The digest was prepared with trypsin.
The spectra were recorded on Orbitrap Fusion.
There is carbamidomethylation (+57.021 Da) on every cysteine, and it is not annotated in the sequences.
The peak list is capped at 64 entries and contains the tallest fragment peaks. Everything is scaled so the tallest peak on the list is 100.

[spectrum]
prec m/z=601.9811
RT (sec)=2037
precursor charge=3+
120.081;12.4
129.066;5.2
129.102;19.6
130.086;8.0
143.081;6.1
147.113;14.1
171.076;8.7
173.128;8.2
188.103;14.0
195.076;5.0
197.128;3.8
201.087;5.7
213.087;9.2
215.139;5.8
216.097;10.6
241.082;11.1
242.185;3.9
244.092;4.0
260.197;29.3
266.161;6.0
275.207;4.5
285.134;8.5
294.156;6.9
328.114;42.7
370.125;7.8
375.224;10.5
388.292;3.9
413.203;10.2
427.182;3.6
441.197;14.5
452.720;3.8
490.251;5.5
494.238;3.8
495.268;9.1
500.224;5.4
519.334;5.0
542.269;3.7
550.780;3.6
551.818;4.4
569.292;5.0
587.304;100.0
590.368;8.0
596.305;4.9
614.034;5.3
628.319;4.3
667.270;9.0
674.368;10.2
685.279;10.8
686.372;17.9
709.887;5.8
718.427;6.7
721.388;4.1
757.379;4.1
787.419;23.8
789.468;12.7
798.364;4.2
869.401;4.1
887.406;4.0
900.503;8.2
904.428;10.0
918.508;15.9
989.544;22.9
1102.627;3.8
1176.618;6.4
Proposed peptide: NTFHKFEITVPDDLK [near certain, 99%]
PTMs: none
Precursor error: +0.6 ppm
Intensity explained: 68%
Bonds covered: 12 of 14
Stretches of unproven order: N1-T2, F6-E7
Annotation:
mz,ion
587.304,y5
328.114,internal PDD
260.197,y2
787.419,y7
129.102,y1-H2O
686.372,y6
441.197,internal PDDL
147.113,y1
188.103,a2
120.081,immonium F
216.097,b2
375.224,y3
413.203,internal TVPD
904.428,b7
213.087,internal PD
285.134,internal FH
900.503,y8
130.086,y1-NH3
294.156,y5^2+
1176.618,y10
266.161,internal HK
215.139,internal IT
490.251,y4
500.224,b4
569.292,y5-H2O
596.305,p-NH3^3+
628.319,b5
757.379,b6-H2O
721.388,y12^2+
887.406,b7-NH3
242.185,y2-H2O
452.720,b7^2+
197.128,internal VP
542.269,internal HKFE
550.780,b9-H2O^2+
427.182,internal VPDD
Further peaks fit a co-eluting peptide: QEEAGSTLAEAQAMLKK (3+, m/z 602.31): y2 275.207, y3 388.292, y4 519.334, y5 590.368, y6 718.427, y7 789.468, y8 918.508, y9 989.544, y10 1102.627